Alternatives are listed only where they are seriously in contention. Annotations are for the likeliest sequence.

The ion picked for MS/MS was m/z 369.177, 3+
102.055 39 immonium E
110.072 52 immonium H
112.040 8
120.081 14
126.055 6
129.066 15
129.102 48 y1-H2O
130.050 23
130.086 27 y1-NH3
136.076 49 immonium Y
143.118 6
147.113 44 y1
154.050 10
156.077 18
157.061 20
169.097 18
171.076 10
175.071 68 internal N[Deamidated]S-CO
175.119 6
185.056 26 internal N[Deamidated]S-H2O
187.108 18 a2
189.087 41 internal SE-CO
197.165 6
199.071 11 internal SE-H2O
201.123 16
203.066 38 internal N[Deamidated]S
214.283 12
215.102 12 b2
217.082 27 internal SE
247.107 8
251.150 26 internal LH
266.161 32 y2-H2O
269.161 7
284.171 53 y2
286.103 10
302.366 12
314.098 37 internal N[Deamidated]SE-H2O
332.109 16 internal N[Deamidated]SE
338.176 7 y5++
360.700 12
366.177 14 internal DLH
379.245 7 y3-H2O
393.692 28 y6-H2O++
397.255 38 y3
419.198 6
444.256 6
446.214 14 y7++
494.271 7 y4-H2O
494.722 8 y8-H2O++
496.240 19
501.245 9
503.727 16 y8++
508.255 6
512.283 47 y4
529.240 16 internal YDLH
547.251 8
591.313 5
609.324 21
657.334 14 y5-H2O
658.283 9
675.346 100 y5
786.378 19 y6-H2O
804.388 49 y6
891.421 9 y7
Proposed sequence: VN[Deamidated]SEYDLHK
Chance of being right: 0.99
Modified residues: deamidation on N2
Molecular formula: C48H72N12O18
Monoisotopic mass: 1104.5088 Da
Cleavages seen: 8 of 8
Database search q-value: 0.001
Protein match: DUF945 domain-containing protein (JBJ86_08235, A0AAN5T1A0)
Position in protein: 223-231
Observed mass: 1104.509 Da

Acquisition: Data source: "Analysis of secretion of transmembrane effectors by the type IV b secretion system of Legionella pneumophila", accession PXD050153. Sample origin: Legionella pneumophila. Proteolysis was carried out with trypsin. For these measurements the instrument was Q Exactive and fragmentation was done by HCD.